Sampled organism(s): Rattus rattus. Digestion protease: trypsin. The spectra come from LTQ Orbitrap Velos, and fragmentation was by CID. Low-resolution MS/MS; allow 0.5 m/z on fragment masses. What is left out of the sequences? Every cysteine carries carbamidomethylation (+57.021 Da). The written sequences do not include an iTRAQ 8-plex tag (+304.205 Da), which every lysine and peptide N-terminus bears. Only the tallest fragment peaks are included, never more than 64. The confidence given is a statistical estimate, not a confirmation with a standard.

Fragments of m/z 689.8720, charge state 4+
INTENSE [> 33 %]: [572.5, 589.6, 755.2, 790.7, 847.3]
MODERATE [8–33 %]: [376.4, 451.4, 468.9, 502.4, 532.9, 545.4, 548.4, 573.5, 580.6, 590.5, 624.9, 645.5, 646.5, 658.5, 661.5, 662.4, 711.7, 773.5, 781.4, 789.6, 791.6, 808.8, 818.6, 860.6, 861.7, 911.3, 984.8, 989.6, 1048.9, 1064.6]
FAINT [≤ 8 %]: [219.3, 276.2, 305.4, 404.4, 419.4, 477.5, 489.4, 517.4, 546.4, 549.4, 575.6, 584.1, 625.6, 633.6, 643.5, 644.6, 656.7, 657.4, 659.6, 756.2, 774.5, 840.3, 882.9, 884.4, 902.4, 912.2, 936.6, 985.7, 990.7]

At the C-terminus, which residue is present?
Arginine, R.

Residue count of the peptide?
Its length is 18 residues.

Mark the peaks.
545.4 is y4 | 658.5 is y5 +I | 773.5 is y6 +D | 860.6 is y7 +S | 989.6 is y8 +E | 711.7 is y9(2+) +K | 755.2 is y10(2+) +S | 790.7 is y11(2+) +A | 847.3 is y12(2+) +L | 911.3 is y13(2+) +Q | 984.8 is y14(2+) +M(ox) | 1048.9 is y15(2+) +Q | 419.4 is b1 +N | 548.4 is b2 +E | 661.5 is b3 +L | 789.6 is b4 +Q | 936.6 is b5 +M(ox) | 1064.6 is b6 +Q | 532.9 is b6(2+) | 589.6 is b7(2+) +L | 624.9 is b8(2+) +A | 643.5 is b3-18 | 633.6 is a3 | 546.4 is y4 13C | 549.4 is b2 13C | 774.5 is y6 13C | 990.7 is y8 13C

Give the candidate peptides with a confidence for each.
NELQM(ox)QLASKESDIEQLR (99%)

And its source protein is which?
Rho-associated protein kinase 1 (Rock1, Q63644, Rattus norvegicus), residues 1074 to 1091.

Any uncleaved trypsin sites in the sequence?
The enzyme failed to cut after K10, giving a count of 1.

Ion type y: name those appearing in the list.
y4, y5, y6, y7, y8, y9, y10, y11, y12, y13, y14 and y15.